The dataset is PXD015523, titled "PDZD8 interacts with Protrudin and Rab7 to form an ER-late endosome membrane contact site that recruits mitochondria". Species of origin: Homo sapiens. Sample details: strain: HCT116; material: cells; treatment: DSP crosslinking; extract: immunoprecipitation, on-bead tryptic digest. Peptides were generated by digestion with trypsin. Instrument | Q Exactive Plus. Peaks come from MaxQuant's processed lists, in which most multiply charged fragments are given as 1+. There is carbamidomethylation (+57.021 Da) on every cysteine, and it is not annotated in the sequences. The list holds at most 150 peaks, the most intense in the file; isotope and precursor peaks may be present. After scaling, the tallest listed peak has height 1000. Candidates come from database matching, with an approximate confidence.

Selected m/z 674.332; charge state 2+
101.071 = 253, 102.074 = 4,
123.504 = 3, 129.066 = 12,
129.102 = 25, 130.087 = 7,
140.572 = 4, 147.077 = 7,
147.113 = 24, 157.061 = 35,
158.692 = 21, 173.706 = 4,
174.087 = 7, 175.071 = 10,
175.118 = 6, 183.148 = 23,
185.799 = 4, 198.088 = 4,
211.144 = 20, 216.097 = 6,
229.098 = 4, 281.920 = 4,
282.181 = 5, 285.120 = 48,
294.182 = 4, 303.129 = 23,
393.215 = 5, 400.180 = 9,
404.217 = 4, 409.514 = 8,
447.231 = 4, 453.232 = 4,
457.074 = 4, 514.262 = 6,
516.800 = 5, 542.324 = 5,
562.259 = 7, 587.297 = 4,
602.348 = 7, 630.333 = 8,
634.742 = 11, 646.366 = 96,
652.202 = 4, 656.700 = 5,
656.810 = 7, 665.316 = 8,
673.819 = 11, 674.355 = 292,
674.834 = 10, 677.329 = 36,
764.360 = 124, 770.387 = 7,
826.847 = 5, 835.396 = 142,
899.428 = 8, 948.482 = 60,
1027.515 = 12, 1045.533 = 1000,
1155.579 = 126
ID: GSASQGPLTESWK
Reliability: tentative
Assigned peaks: {"101.071": "imm(Q)", "102.074": "imm(Q) 13C", "129.102": "y1-H2O", "130.087": "y1-NH3", "147.113": "y1", "183.148": "int(PL-CO)", "198.088": "b3-H2O", "211.144": "int(PL)", "216.097": "b3", "285.120": "b4-H2O", "303.129": "b4", "514.262": "y9-H2O^2+", "665.316": "prec-H2O^2+", "1027.515": "y9-H2O", "1045.533": "y9"}